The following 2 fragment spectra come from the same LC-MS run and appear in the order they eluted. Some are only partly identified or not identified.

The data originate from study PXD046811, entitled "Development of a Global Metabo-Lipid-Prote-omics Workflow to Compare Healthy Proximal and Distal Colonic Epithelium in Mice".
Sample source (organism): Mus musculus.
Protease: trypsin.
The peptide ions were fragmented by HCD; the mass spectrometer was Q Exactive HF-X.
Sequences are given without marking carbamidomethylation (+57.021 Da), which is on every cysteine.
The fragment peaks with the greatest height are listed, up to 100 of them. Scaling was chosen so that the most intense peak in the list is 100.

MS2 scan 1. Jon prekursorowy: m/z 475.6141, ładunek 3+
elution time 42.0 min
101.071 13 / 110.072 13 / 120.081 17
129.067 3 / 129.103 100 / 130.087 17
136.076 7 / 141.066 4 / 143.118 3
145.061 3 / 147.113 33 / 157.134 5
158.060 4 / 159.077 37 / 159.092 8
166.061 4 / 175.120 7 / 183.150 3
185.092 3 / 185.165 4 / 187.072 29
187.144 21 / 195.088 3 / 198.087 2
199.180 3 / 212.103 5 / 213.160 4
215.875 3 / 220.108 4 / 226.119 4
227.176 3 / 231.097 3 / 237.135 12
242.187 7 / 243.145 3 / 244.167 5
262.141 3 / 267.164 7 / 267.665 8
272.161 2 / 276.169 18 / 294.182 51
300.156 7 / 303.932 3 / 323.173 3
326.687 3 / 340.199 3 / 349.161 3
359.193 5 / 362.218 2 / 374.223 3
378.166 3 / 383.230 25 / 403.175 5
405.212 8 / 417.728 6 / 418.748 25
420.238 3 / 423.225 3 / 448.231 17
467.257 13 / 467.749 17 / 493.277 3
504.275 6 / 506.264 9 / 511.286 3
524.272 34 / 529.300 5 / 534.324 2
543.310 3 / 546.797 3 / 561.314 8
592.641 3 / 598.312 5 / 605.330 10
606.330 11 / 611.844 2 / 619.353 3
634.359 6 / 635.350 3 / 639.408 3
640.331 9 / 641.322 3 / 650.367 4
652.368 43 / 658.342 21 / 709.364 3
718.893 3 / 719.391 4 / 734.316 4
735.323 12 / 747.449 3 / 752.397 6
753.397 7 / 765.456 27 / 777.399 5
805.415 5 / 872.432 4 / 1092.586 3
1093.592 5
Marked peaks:
  147.113 y1
  244.167 y2
  709.364 y6
  872.432 y7
  129.103 y1-18
  130.087 y1-17
  101.071 immonium Q
  110.072 immonium H
  136.076 immonium Y
Possible sequences:
- KVLIVYAHQEPK, probability 55%
Further peaks fit a co-eluting peptide: DALKTEFK/2 at m/z 476.26, with b2 187.072, y2 294.182, b3 300.156, y3 423.225, y4 524.272, b5 529.300, y5 652.368, b6 658.342, y6 765.456, b7 805.415

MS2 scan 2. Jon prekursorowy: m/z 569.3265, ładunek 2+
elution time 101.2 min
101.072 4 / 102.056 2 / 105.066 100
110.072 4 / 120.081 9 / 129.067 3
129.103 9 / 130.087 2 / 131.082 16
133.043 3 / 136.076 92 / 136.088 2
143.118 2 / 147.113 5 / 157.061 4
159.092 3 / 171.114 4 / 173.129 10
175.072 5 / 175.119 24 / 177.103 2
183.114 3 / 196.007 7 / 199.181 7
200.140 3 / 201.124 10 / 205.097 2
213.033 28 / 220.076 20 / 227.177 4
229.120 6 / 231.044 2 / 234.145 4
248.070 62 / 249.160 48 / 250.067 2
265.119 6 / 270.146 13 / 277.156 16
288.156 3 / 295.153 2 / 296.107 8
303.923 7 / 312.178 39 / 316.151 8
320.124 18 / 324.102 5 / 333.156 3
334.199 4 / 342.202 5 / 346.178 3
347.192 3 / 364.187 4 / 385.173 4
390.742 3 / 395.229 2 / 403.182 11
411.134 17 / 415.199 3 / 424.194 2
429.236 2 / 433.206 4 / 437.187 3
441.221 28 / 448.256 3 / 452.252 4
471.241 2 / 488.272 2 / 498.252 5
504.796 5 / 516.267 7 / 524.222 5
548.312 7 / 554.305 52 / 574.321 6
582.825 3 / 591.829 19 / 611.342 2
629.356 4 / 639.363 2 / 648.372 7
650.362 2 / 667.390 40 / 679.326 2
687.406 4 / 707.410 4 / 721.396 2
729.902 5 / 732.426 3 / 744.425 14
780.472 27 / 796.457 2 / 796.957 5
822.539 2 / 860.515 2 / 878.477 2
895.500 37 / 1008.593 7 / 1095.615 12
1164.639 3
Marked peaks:
  147.113 y1
  667.390 y5
  334.199 y5^2
  895.500 y7
  448.256 y7^2
  1008.593 y8
  504.796 y8^2
  471.241 b4
  721.396 b6
  129.103 y1-18
  130.087 y1-17
  650.362 y5-17
  878.477 y7-17
  102.056 a1
  110.072 immonium H
Possible sequences:
- EILDHLNRK, probability 20%
- EIDLHLNRK, probability 10%
These differ by one swap of neighbours.